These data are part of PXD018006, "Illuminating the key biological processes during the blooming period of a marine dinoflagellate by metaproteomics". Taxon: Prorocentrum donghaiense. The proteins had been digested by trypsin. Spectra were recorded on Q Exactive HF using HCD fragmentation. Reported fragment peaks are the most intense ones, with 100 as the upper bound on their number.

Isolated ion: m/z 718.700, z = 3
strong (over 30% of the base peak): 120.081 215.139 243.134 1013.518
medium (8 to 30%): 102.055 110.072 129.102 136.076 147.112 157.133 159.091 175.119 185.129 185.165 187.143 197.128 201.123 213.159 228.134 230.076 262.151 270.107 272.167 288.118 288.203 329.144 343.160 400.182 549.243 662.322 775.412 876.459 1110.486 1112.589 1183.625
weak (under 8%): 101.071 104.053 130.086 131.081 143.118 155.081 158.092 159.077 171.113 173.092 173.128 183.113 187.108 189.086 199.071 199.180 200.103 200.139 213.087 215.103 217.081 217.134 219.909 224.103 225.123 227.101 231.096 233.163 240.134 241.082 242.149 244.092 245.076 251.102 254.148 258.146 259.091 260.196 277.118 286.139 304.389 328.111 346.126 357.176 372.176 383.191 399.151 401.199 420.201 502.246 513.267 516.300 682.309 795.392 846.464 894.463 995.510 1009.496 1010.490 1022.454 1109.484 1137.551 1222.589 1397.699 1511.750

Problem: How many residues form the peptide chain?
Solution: Residues: 19.

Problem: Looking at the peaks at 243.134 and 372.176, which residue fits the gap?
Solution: It works out to 129.042, which fits glutamate (E) (residue mass 129.043).

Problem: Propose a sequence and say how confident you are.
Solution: {"LEESALNDVAVHTLIENMR": "almost certain, 99%"}

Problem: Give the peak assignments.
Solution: {"imm(E)": 102.055, "imm(M)": 104.053, "imm(H)": 110.072, "y1-17": 158.092, "y1": 175.119, "a2": 215.139, "b2-18": 225.123, "b2": 243.134, "int(ESA-18)": 270.107, "int(DVA)": 286.139, "int(ESA)": 288.118, "int(EES-18)": 328.111, "int(NDV)": 329.144, "int(LND)": 343.160, "int(EES)": 346.126, "int(IEN)": 357.176, "b3": 372.176, "int(NDVA)": 400.182, "int(ESAL)": 401.199, "y3": 420.201, "y4": 549.243, "y5": 662.322, "y6": 775.412, "y7": 876.459, "y8-18": 995.510, "y8": 1013.518, "y9": 1112.589, "y10": 1183.625, "y13": 1511.750}

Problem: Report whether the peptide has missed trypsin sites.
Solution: It has none.

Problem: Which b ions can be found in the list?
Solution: b2 and b3.

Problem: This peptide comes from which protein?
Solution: BTB domain-containing protein (PCOR1329_LOCUS60254, A0ABN9VQB9, Prorocentrum cordatum), residues 316 to 334.

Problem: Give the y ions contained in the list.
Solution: y1, y3, y4, y5, y6, y7, y8, y9, y10 and y13.